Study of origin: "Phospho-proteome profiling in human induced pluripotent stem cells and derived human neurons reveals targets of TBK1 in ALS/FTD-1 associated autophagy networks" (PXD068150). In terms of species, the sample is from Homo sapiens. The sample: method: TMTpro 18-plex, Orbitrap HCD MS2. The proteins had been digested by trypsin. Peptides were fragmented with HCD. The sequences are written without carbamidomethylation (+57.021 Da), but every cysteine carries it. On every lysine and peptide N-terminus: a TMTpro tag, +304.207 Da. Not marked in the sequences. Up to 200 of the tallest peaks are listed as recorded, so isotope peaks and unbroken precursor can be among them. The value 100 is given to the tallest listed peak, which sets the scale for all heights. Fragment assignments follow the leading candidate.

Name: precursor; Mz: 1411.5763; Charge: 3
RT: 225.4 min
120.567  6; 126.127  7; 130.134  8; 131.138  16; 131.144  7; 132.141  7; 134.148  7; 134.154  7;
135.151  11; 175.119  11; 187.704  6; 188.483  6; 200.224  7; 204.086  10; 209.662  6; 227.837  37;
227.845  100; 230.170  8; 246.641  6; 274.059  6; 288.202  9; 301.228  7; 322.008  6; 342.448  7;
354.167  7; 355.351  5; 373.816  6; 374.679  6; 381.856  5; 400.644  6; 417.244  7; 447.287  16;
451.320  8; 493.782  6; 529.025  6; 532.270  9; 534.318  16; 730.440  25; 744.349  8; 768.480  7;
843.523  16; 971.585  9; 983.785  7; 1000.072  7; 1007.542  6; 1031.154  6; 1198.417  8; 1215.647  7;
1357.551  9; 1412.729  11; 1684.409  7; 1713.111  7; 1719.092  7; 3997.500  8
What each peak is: y1 +R (175.119), y2 +L (288.202), y3 +E (417.244), y4 +D (532.270), b2 +AA (447.287), b3 +S (534.318), b5 +PV (730.440), b6 +L (843.523), b7 +Q (971.585), b9 +ED (1215.647), y6-98 (744.349), y10-98 (1198.417), reporter ion (126.127), reporter ion (130.134), reporter ion (131.138), reporter ion (131.144), reporter ion (132.141), reporter ion (134.148), reporter ion (134.154), reporter ion (135.151)
Best candidate: AASPVLQEDIDIEGVQS[+79.9663]EGQDNGAEDS[+79.9663]GDT[+79.9663]EDELR
How sure: 0.55
Other candidates: nothing close
Precursor neutral mass: 4231.707 Da